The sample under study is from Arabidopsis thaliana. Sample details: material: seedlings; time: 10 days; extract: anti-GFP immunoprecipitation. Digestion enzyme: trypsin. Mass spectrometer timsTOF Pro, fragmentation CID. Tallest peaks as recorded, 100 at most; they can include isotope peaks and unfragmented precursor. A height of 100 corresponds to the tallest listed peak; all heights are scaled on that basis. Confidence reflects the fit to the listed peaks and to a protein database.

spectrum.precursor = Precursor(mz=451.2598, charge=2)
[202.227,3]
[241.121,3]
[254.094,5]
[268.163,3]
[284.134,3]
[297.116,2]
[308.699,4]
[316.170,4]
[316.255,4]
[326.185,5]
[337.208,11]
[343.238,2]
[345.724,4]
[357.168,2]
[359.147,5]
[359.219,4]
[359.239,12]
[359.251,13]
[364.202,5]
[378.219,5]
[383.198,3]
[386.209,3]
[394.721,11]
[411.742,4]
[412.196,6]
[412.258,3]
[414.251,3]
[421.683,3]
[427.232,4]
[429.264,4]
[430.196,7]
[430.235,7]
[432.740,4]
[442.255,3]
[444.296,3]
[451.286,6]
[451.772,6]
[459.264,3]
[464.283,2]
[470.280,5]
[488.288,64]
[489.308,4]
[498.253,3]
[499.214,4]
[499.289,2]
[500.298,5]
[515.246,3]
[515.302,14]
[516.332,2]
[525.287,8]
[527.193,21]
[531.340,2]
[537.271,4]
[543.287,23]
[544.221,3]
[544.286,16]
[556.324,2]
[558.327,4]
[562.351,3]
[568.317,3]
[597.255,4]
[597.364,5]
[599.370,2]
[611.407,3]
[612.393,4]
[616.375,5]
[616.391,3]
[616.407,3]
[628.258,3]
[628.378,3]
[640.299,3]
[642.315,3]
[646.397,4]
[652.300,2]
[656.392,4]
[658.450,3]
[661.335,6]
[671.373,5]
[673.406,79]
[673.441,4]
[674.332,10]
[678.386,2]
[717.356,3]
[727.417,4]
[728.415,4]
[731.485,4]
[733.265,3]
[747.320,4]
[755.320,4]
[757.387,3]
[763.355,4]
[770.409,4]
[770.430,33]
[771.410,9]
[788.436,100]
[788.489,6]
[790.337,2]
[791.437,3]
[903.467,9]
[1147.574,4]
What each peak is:
mz,ion
359.239,y3
488.288,y4
616.375,y5
308.699,y5++
673.406,y6
337.208,y6++
788.436,y7
394.721,y7++
543.287,b5
727.417,b7
364.202,b7++
470.280,y4-H2O
656.392,y6-NH3
770.409,y7-H2O
771.410,y7-NH3
386.209,y7-NH3++
442.255,precursor-H2O++
430.196,int(DGKE)
544.286,b5 isotope
Proposed peptides:
1. IDGKEIAR, very strong, 98%
Chemical formula: C38H68N12O13
Calculated mass: 900.5029 Da
Cleavages seen: 6 of 7
Source protein: Small ribosomal subunit protein uS3c (rps3, P56798)
Residues: 168-175
Organism: Arabidopsis thaliana
Residues whose order the peaks leave open: I6-A7